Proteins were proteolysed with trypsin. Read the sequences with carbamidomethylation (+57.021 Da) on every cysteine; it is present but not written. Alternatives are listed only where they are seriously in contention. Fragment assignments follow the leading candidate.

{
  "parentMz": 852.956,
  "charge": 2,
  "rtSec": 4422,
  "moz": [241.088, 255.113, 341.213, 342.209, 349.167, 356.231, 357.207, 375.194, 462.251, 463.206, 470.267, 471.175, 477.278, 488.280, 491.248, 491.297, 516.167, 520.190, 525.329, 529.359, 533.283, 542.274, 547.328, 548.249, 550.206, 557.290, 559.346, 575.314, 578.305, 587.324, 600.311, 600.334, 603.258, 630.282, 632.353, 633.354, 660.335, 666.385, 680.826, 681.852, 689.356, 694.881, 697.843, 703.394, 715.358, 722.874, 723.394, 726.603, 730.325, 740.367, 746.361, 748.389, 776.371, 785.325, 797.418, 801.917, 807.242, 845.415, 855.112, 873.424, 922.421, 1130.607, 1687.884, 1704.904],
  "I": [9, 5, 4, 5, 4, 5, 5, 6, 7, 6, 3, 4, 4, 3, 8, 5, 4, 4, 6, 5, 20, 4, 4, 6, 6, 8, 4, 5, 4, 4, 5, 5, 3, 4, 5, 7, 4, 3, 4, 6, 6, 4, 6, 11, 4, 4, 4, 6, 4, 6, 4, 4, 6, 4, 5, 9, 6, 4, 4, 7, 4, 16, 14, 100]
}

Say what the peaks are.
349.17 -> y3, 462.25 -> y4, 533.28 -> y5, 632.35 -> y6, 703.39 -> y7, 1130.61 -> y11, 722.87 -> y15^2, 375.19 -> b4, 488.28 -> b5, 575.31 -> b6, 689.36 -> b7, 557.29 -> y11-NH3^2, 600.31 -> y12-H2O^2, 470.27 -> b5-H2O, 1704.90 -> precursor

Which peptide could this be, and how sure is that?
LFGGISNEAIAVALSDK
ID confidence: 99%
Close rivals: none

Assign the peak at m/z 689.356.
What appears at m/z 689.356 is b7, namely the first 7 residues (LFGGISN), charge 1+.

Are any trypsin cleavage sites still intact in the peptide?
There are none.

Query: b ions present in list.
b4, b5, b6 and b7.